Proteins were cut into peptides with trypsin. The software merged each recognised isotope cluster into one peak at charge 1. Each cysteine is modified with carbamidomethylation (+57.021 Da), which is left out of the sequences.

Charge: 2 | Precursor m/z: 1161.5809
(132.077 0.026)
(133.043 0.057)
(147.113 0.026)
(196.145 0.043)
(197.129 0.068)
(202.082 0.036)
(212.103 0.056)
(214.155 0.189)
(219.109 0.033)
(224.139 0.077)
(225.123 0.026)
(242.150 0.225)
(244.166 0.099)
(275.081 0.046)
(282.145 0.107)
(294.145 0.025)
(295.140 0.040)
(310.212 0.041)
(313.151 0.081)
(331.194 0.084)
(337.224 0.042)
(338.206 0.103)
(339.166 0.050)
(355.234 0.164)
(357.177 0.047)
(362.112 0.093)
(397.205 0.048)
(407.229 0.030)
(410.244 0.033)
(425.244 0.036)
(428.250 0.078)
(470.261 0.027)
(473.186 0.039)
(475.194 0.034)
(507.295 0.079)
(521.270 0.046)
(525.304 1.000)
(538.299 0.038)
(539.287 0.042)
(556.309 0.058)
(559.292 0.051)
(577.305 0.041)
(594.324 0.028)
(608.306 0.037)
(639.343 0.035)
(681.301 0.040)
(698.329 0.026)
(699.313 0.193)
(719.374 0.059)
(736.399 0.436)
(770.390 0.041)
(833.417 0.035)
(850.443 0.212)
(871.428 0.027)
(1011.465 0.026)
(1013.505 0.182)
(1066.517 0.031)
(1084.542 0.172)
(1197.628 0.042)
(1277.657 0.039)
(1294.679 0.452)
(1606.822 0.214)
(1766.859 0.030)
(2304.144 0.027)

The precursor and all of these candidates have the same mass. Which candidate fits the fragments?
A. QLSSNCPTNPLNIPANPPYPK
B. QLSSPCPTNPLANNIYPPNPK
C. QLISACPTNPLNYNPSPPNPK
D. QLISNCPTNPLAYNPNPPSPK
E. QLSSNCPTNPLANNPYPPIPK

Option D: QLISNCPTNPLAYNPNPPSPK.

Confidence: 99%
What each peak is: imm C(cam) 133.04, y(1) 147.11, internal SN 202.08, internal NP 212.10, a(2) 214.16, b(2)-H2O 224.14, b(2)-NH3 225.12, b(2) 242.15, y(2) 244.17, internal NC 275.08, internal PPS 282.15, internal PTN-H2O 295.14, internal PTN 313.15, y(3) 331.19, b(3)-H2O 337.22, b(3)-NH3 338.21, b(3) 355.23, internal SNC 362.11, y(4)-H2O 410.24, b(4)-NH3 425.24, y(4) 428.25, internal ISNC 475.19, y(5)-H2O 507.30, y(5) 525.30, b(5)-H2O 538.30, b(5)-NH3 539.29, b(5) 556.31, internal PTNPLA 594.32, y(6) 639.34, b(6)-H2O 698.33, b(6)-NH3 699.31, y(7)-NH3 719.37, y(7) 736.40, y(8)-NH3 833.42, y(8) 850.44, b(9)-NH3 1011.47, y(9) 1013.51, y(10) 1084.54, y(11) 1197.63, y(12)-NH3 1277.66, y(12) 1294.68, y(15) 1606.82, y(16) 1766.86